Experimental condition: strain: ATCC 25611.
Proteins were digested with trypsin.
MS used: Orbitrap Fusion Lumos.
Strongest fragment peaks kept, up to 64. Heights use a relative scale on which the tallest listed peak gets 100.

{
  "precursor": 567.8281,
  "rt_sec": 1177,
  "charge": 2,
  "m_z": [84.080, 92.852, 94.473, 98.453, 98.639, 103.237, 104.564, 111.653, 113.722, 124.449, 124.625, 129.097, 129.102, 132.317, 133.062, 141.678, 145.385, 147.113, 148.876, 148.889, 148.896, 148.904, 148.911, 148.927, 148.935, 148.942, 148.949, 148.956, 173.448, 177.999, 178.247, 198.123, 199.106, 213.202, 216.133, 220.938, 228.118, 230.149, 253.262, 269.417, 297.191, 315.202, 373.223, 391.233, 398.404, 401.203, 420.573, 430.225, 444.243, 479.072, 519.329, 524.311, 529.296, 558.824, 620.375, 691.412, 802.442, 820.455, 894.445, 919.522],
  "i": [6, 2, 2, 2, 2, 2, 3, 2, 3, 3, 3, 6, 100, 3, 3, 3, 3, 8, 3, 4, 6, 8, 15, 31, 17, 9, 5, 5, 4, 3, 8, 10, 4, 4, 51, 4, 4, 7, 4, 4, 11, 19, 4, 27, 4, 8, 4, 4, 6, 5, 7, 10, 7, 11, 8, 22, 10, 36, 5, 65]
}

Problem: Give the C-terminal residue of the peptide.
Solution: Lysine, written K.

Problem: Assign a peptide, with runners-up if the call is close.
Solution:
1. SKVEATKPFK (near certain, 99%)

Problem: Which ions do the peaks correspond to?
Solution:
- imm(K-NH3), 84.08
- y1-H2O, 129.10
- y1, 147.11
- b2-H2O, 198.12
- b2-NH3, 199.11
- b2, 216.13
- internal TK, 230.15
- b3-H2O, 297.19
- b3, 315.20
- y3-H2O, 373.22
- y3, 391.23
- internal VEAT, 401.20
- b4, 444.24
- y4, 519.33
- y9++, 524.31
- precursor-H2O++, 558.82
- y5, 620.38
- y6, 691.41
- y7-H2O, 802.44
- y7, 820.46
- y8, 919.52

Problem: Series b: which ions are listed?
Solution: b2, b3 and b4.

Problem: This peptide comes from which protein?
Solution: Ig-like domain-containing protein (PI172_0524, A0AAD1BJ73), residues 1415 to 1424 (other genes whose proteins hold it: 13).

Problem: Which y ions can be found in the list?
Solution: y1, y3, y4, y5, y6, y7, y8 and y9.